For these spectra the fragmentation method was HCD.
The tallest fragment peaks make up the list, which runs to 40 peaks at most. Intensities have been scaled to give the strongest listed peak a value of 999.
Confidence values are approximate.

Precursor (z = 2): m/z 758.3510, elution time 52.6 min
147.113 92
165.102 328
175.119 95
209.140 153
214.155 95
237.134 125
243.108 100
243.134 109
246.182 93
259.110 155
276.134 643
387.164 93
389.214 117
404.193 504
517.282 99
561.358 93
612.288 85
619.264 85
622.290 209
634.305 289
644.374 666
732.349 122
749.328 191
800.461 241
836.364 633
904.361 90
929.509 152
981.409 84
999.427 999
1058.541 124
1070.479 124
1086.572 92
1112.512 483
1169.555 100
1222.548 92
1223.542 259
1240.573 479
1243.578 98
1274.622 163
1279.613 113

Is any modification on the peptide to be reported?
No.

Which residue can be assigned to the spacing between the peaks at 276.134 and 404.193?
The match is glutamine (Q): gap 128.059, residue mass 128.059.

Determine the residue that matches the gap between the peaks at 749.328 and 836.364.
The gap comes to 87.036. The residue that fits is serine (S), residue mass 87.032.

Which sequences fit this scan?
FQQIYSDGSDEVK (near certain, 99%)

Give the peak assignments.
147.11 (y(1)) | 246.18 (y(2)) | 634.31 (y(6)) | 749.33 (y(7)) | 836.36 (y(8)) | 999.43 (y(9)) | 1112.51 (y(10)) | 1240.57 (y(11)) | 276.13 (b(2)) | 404.19 (b(3)) | 517.28 (b(4)) | 981.41 (y(9)-H2O) | 1223.54 (y(11)-NH3) | 259.11 (b(2)-NH3) | 387.16 (b(3)-NH3)

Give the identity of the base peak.
The peak at m/z 999.427 is assigned to y(9), which represents the last 9 residues (YSDGSDEVK), charge 1+.